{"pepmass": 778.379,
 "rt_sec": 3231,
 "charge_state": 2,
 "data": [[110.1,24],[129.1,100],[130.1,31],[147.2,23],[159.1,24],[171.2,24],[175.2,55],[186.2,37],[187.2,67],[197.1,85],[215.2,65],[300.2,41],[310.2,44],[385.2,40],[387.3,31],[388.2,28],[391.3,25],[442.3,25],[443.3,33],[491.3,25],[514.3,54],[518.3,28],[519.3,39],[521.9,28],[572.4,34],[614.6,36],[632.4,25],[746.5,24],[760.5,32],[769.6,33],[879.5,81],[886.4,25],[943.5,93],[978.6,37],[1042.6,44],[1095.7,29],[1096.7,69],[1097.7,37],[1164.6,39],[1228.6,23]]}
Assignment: [Acetyl]-ATLGEVGNAEHM[Oxidation]LR
Reliability: highly likely
Alternatives: none found
Mods: acetylation on the N-terminus and oxidation on M12; Elemental formula: C64H106N20O23S; Matched intensity: 46%; Bond coverage: 8 of 13; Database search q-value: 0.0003; Measured neutral mass: 1554.743 Da; Order not shown by the fragments: A1-T2, N8-E10, H11-L13
What each peak is: H immonium at 110.1 | y1+ at 175.2 | a2+ at 187.2 | b2-H2O+ at 197.1 | b2+ at 215.2 | a3+ at 300.2 | b3-H2O+ at 310.2 | b4+ at 385.2 | b5+ at 514.3 | y9++ at 521.9 | y4+ at 572.4 | p-H2O++ at 769.6 | y7+ at 886.4 | y8+ at 943.5 | y9+ at 1042.6 | y11+ at 1228.6

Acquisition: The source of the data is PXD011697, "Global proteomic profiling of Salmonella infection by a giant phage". organism=Salmonella phage SPN3US. Sample conditions: material: cells; medium: M9CA medium with glucose. Digestion was done with trypsin. Data were collected on Orbitrap Fusion Lumos. Fragment m/z values are accurate only to about 0.5.